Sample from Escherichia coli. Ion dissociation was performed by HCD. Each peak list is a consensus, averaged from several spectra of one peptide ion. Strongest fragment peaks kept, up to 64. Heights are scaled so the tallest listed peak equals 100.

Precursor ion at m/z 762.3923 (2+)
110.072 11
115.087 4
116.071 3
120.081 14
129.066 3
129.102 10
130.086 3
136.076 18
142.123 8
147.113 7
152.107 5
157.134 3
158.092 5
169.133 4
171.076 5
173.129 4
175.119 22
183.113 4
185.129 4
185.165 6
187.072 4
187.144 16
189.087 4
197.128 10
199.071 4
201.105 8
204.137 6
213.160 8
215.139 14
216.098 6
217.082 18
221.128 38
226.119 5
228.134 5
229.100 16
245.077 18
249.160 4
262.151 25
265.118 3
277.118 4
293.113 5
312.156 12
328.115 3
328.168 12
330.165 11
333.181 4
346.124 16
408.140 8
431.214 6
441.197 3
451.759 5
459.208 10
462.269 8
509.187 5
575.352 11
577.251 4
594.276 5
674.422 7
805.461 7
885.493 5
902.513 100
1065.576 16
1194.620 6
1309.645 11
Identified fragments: 175.119 is y1+ | 462.269 is y4+ | 575.352 is y5+ | 674.422 is y6+ | 805.461 is y7+ | 902.513 is y8+ | 451.759 is y8++ | 1065.576 is y9+ | 1194.620 is y10+ | 1309.645 is y11+ | 215.139 is b2+ | 330.165 is b3+ | 459.208 is b4+ | 158.092 is y1-NH3+ | 885.493 is y8-NH3+ | 197.128 is b2-H2O+ | 312.156 is b3-H2O+ | 441.197 is b4-H2O+ | 187.144 is a2+ | 431.214 is a4+ | 171.076 is int ST-H2O | 185.165 is int VL-CO | 189.087 is int ST | 199.071 is int TD-H2O | 201.105 is int PM-CO | 213.160 is int VL | 217.082 is int TD | 229.100 is int PM | 245.077 is int DE | 265.118 is int EY-CO | 293.113 is int EY | 328.115 is int TDE-H2O | 328.168 is int PMV | 346.124 is int TDE | 408.140 is int DEY | 509.187 is int TDEY | 136.076 is immonium Y
First choice: LTDEYPMVLSTVR - very high, 99%
Explained intensity: 69%
Bond coverage: 9 of 12
Source protein: Formate dehydrogenase H (fdhF, P07658)